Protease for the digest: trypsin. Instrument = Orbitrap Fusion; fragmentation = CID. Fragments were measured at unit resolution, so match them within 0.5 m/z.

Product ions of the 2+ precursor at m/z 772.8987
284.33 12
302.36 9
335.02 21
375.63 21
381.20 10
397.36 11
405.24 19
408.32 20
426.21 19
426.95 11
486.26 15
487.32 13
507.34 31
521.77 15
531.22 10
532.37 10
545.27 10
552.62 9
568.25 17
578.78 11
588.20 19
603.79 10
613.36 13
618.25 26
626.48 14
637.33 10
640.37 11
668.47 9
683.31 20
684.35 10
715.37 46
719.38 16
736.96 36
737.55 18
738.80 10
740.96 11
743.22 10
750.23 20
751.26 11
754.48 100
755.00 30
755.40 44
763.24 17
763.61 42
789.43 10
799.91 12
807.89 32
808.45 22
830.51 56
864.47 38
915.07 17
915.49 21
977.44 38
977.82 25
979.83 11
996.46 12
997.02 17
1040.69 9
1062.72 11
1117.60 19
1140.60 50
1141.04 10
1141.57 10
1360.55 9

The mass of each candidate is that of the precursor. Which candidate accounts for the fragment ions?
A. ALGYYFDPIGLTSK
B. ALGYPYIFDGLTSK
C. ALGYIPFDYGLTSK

Candidate A. For the b and y ions, the match counts are 11 for A, 6 for B and 7 for C.

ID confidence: 99%
Explained peaks:
ion	m/z
y3	335.02
b4	405.24
b5	568.25
y6	618.25
y7 or b6	715.37
y13^2+	737.55
p-18^2+	763.61
y8	830.51
y9	977.44
b9	1040.69
y10	1140.60
y12	1360.55